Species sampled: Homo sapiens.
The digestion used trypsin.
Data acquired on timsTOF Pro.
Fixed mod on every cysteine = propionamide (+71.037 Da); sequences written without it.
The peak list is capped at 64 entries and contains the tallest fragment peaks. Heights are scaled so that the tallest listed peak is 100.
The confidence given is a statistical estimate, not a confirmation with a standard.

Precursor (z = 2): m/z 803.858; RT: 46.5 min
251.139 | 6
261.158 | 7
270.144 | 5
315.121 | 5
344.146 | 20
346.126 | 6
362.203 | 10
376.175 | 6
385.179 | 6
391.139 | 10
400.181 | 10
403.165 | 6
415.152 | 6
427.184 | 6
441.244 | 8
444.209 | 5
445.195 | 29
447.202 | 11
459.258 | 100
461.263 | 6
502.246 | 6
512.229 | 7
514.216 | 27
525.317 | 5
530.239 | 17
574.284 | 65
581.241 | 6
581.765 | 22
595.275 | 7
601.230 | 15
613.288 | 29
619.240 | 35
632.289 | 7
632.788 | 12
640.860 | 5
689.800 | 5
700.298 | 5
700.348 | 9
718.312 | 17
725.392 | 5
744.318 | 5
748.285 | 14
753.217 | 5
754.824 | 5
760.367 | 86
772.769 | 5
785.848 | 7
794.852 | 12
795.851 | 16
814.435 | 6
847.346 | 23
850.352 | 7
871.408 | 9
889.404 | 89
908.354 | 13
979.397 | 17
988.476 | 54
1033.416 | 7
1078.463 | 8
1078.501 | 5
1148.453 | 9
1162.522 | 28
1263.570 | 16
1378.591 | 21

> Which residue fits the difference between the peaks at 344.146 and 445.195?
A difference of 101.049 is observed; it matches threonine (T), residue mass 101.048.

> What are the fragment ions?
459.258 is y5, 889.404 is y8, 760.367 is y7, 574.284 is y6, 988.476 is y9, 619.240 is b5, 445.195 is b4, 1162.522 is y10, 847.346 is b7, 581.765 is y10++, 1378.591 is y12, 344.146 is b3, 718.312 is b6, 1263.570 is y11, 601.230 is b5-H2O, 794.852 is precursor-H2O++, 362.203 is y4, 1148.453 is b9, 871.408 is y8-H2O, 441.244 is y5-H2O, 1033.416 is b8, 632.289 is y11++, 261.158 is y3, 403.165 is CVE internal, 427.184 is b4-H2O, 346.126 is EDT internal, 689.800 is y12++, 700.298 is b6-H2O

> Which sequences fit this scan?
- VEDTCVEWDPTGGK (0.99)
Likely interfering peptide: AGCQVVAPSDMMDGR [z=2] - 530.239 is b5, 700.348 is b7, 979.397 is y9, 1078.463 is y10